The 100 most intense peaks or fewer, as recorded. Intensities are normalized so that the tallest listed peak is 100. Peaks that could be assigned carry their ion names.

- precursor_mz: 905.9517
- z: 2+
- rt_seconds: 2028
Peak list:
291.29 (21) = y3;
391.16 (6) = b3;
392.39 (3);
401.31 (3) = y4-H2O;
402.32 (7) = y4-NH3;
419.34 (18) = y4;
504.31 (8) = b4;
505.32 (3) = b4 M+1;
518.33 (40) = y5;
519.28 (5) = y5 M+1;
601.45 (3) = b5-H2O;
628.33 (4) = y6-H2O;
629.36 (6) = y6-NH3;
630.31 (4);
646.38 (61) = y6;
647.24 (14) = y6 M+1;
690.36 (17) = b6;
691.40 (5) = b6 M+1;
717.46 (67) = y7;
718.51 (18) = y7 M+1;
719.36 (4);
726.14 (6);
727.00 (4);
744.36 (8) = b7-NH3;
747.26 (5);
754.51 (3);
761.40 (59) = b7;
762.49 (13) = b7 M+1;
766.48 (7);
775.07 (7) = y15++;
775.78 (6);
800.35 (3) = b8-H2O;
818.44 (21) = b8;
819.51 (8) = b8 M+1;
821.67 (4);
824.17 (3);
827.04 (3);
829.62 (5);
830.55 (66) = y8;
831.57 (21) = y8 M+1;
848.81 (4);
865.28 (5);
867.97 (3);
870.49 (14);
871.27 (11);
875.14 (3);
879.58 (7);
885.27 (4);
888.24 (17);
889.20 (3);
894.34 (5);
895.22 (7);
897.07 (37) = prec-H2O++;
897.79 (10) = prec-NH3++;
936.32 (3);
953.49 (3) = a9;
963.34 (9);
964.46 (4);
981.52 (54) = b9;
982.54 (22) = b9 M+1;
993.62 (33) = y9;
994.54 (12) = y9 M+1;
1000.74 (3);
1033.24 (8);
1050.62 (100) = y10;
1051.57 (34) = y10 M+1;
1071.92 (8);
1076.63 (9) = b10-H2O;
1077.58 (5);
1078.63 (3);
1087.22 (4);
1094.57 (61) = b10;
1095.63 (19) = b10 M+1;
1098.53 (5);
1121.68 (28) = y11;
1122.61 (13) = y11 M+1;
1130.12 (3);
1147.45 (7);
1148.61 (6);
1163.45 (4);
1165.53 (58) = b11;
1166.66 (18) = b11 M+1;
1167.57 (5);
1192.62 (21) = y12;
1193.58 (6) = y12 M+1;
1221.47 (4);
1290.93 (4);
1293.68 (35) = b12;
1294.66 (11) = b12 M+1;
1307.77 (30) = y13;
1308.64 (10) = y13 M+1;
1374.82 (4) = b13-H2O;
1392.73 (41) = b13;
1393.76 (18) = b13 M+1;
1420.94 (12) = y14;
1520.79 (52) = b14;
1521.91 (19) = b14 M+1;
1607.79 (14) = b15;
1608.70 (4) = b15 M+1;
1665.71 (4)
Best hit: DFQIDAAGYLAQVQSGK - secure
Mods: none; Elemental formula: C80H123N21O27; Theoretical neutral mass: 1809.8897 Da; Cleavages seen: 14 of 16; Protein: Uncharacterized protein (B2M23_09160, A0AAC9QU81); Neutral mass: 1809.889 Da; Residues whose order the peaks leave open: D1-F2, G16-K17

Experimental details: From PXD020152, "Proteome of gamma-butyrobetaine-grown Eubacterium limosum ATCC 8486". Sample source (organism): Eubacterium limosum. Peptides were generated by digestion with trypsin. Data were collected on Orbitrap Fusion. Fragment m/z values are accurate only to about 0.5.